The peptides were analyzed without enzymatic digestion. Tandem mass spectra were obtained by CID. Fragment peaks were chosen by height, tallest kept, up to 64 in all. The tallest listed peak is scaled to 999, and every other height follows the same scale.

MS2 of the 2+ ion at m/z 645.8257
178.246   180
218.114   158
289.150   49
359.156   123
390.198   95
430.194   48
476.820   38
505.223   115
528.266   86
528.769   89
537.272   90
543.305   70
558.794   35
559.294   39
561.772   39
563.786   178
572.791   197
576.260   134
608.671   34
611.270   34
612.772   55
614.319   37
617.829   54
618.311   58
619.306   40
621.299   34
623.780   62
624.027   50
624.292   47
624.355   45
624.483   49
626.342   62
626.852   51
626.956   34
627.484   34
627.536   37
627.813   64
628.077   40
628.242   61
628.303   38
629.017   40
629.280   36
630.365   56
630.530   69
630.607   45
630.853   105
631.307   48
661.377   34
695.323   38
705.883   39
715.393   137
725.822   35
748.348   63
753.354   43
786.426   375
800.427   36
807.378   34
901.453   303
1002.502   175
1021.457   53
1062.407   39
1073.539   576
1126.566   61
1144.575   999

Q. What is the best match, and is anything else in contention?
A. LRSWTAADTAAQ
Conf.: 0.99

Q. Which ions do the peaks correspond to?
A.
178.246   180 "none"
218.114   158 "y2"
289.150   49 "y3"
359.156   123 "internal-TAAD"
390.198   95 "y4"
430.194   48 "none"
476.820   38 "none"
505.223   115 "y5"
528.266   86 "b10-H2O^2"
528.769   89 "b10-H2O^2 13C"
537.272   90 "b10^2"
543.305   70 "b4"
558.794   35 "none"
559.294   39 "none"
561.772   39 "none"
563.786   178 "b11-H2O^2"
572.791   197 "b11^2"
576.260   134 "y6"
608.671   34 "none"
611.270   34 "none"
612.772   55 "none"
614.319   37 "none"
617.829   54 "none"
618.311   58 "none"
619.306   40 "none"
621.299   34 "none"
623.780   62 "none"
624.027   50 "none"
624.292   47 "none"
624.355   45 "none"
624.483   49 "none"
626.342   62 "b5-H2O"
626.852   51 "none"
626.956   34 "none"
627.484   34 "none"
627.536   37 "none"
627.813   64 "none"
628.077   40 "none"
628.242   61 "none"
628.303   38 "none"
629.017   40 "none"
629.280   36 "none"
630.365   56 "none"
630.530   69 "none"
630.607   45 "none"
630.853   105 "none"
631.307   48 "none"
661.377   34 "none"
695.323   38 "none"
705.883   39 "none"
715.393   137 "b6"
725.822   35 "none"
748.348   63 "y8"
753.354   43 "none"
786.426   375 "b7"
800.427   36 "none"
807.378   34 "none"
901.453   303 "b8"
1002.502   175 "b9"
1021.457   53 "y10"
1062.407   39 "none"
1073.539   576 "b10"
1126.566   61 "b11-H2O"
1144.575   999 "b11"